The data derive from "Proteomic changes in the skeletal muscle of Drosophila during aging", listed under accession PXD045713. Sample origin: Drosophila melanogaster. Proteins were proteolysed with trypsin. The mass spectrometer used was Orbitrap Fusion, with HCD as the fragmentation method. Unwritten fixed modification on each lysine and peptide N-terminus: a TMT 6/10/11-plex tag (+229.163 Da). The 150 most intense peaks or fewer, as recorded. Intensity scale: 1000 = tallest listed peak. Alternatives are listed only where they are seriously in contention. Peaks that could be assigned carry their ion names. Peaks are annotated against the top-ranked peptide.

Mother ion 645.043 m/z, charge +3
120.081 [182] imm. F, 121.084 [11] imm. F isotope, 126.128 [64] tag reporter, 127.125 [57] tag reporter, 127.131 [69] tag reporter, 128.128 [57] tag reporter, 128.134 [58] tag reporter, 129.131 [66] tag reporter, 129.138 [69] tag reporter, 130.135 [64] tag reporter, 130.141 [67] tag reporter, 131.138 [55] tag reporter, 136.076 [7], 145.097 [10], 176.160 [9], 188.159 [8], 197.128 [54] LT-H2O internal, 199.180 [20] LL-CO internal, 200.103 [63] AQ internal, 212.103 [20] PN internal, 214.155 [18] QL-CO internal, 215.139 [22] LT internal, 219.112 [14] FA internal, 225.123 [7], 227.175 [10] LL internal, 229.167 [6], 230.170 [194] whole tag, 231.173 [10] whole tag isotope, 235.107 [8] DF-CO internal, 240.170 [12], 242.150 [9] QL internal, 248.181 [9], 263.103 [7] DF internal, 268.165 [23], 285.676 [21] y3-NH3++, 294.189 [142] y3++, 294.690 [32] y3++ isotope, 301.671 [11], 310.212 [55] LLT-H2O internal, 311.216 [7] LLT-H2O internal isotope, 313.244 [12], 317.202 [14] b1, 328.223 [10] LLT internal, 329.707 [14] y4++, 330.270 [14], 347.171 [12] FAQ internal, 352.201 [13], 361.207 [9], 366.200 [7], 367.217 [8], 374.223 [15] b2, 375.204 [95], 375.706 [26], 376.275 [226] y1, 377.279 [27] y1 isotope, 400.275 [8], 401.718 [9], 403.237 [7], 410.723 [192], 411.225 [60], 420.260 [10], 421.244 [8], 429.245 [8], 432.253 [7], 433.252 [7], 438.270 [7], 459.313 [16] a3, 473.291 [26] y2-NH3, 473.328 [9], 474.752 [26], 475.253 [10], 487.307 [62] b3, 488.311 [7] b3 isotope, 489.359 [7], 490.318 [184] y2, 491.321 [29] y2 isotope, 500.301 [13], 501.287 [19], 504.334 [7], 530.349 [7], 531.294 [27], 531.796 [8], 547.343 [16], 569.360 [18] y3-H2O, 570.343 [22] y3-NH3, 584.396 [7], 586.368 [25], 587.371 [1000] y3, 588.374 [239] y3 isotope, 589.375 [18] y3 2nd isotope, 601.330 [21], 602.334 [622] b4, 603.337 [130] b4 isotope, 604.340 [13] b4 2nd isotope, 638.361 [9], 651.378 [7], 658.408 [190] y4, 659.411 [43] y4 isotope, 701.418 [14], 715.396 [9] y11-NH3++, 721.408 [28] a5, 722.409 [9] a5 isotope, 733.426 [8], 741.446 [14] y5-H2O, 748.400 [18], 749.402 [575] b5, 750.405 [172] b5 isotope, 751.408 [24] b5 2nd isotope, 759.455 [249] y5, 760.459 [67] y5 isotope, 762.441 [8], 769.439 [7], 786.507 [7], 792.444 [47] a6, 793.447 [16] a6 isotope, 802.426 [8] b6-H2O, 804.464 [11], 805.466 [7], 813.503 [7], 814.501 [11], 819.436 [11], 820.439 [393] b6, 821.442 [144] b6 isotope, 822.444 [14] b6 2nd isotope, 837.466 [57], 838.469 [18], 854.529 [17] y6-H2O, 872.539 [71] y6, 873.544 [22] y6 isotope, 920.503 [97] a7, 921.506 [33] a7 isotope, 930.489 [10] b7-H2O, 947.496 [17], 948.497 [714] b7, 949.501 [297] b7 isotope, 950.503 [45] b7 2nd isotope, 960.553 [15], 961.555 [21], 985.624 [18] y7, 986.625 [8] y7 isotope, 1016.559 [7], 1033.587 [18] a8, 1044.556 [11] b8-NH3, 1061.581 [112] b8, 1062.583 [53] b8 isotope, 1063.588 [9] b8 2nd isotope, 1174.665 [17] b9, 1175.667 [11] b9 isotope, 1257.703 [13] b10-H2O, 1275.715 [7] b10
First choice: SGLDFAQLLTAPNK - 99%
Modifications: only the fixed ones
Monoisotopic mass: 1932.1086 Da
Intensity explained: 88%
Protein: Multidrug resistance protein 4 (Mrp4, Q9VGM1)
Residues the ladder does not order: none